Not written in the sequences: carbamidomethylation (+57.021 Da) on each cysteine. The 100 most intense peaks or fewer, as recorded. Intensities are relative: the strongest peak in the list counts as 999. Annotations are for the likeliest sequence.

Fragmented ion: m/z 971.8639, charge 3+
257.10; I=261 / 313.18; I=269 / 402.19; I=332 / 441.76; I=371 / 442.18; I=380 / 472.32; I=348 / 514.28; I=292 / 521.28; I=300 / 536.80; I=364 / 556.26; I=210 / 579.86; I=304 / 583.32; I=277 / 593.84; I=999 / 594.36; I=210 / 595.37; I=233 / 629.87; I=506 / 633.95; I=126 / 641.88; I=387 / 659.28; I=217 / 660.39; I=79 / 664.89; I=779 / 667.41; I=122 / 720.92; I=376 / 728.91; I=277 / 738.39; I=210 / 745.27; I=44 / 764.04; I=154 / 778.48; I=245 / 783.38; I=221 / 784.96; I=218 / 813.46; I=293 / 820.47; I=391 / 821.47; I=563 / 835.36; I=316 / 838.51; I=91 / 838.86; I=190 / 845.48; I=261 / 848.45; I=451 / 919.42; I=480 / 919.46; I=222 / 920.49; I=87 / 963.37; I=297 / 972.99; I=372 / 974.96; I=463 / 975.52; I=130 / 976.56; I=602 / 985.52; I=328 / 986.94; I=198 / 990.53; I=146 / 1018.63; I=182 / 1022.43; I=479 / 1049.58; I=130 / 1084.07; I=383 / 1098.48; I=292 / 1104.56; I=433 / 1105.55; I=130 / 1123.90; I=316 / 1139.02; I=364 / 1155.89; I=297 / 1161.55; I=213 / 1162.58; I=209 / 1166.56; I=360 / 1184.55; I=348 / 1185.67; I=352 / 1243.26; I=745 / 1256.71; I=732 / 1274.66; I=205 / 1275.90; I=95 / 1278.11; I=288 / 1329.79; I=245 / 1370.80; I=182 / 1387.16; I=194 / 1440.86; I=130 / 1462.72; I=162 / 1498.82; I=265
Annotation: y4 (472.32), y10 (1104.56), y11 (1161.55), y12 (1274.66), b5 (521.28), b10++ (536.80), b11 (1185.67), b12 (1256.71), b14 (1440.86), b14++ (720.92), b15++ (784.96), b16++ (820.47)
Sequence: AAQLHLPLMPLAALQALGDAASCQLLAR
Probability correct: 90%
Modified residues: only the fixed ones | Formula: C128H217N37O36S2 | Calculated monoisotopic mass: 2912.5728 Da | Precursor mass error: -1.0 ppm | Matched intensity: 18% | Backbone bonds with an ion: 10 of 27 | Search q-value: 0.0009 | Precursor neutral mass: 2912.570 Da

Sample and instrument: Organism: Mus musculus. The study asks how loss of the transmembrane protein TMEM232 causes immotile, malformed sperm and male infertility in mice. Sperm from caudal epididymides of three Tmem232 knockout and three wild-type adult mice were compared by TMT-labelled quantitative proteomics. Enzymatic digestion was performed using trypsin. For these measurements the instrument was timsTOF Pro. Fragment m/z values are singly charged equivalents where a charge could be assigned, and as recorded otherwise.